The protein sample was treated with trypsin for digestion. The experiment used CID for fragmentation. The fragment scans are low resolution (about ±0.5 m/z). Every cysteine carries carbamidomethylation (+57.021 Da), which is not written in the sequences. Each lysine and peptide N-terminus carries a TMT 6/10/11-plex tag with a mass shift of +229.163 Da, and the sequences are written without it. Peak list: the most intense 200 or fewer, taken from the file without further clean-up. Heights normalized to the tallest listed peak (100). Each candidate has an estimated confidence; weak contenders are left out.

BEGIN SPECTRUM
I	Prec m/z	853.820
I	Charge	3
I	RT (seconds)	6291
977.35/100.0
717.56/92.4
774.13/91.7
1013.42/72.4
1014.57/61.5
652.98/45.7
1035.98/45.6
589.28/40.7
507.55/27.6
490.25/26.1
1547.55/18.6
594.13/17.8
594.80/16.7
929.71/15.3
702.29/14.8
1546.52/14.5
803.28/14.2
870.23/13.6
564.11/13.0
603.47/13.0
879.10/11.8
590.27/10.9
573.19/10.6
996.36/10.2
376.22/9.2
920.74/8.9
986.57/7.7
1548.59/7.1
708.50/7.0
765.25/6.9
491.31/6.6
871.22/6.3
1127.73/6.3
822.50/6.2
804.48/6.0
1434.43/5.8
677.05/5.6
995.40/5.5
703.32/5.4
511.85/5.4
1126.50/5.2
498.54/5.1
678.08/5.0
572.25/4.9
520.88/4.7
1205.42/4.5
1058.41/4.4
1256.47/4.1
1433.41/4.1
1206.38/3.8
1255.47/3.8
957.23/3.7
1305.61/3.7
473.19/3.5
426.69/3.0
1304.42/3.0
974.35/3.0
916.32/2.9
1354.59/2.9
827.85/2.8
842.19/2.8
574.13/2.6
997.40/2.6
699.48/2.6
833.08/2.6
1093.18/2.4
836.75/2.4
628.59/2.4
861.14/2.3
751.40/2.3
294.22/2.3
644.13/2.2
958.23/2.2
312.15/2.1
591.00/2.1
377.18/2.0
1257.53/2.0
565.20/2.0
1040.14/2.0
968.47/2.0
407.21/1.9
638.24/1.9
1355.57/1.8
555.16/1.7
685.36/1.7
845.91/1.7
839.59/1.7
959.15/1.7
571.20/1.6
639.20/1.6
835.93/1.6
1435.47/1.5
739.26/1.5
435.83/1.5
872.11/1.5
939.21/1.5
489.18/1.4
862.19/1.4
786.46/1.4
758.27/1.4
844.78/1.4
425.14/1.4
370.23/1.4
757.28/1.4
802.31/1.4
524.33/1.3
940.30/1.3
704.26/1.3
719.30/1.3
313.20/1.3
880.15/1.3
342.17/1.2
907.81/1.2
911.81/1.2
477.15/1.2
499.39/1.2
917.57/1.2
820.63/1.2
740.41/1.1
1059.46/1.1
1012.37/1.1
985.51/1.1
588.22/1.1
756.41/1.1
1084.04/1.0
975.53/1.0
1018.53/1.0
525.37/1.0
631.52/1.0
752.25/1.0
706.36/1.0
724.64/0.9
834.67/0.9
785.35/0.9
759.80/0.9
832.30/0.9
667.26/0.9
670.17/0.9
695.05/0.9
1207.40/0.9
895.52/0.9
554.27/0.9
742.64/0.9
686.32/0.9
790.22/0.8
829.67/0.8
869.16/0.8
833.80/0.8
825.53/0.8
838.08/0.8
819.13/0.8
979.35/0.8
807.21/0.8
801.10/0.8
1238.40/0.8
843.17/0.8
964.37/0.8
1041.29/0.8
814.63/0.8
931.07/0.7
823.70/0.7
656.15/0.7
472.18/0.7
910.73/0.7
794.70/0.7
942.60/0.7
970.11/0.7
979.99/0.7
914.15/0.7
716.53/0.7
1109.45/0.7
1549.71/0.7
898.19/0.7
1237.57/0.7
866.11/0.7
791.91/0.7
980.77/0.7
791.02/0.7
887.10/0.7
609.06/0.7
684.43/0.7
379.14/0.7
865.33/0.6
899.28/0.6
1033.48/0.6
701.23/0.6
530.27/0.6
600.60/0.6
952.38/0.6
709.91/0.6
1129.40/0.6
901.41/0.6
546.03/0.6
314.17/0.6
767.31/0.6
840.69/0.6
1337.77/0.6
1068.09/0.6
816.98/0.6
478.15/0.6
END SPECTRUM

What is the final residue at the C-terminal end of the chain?
K, lysine.

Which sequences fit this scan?
- DGGNPSLSTFVELPITIVNK (99%)

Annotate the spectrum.
376.22: y1
490.25: y2
589.28: y3
702.29: y4
803.28: y5
916.32: y6
1013.42: y7
507.55: y7++
1126.50: y8
564.11: y8++
1354.59: y10
751.40: y11++
573.19: b4
870.23: b7
957.23: b8
1058.41: b9
1205.42: b10
603.47: b10++
1304.42: b11
652.98: b11++
1433.41: b12
717.56: b12++
1546.52: b13
774.13: b13++
822.50: b14++
879.10: b15++
929.71: b16++
1035.98: b18++
473.19: y2-NH3
572.25: y3-NH3
995.40: y7-H2O
996.36: y7-NH3
594.13: b10-H2O++
977.35: b17-H2O++
920.74: b16-H2O++ or b16-NH3++
377.18: y1 M+1
491.31: y2 M+1
574.13: b4 M+1
590.27: y3 M+1
703.32: y4 M+1
804.48: y5 M+1
871.22: b7 M+1
958.23: b8 M+1
997.40: y7-NH3 M+1
1059.46: b9 M+1
1206.38: b10 M+1
1355.57: y10 M+1

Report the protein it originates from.
Protocadherin Fat 3 (Fat3, Q8BNA6), residues 2161 to 2180.

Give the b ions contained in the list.
b4, b7, b8, b9, b10, b11, b12, b13, b14, b15, b16 and b18.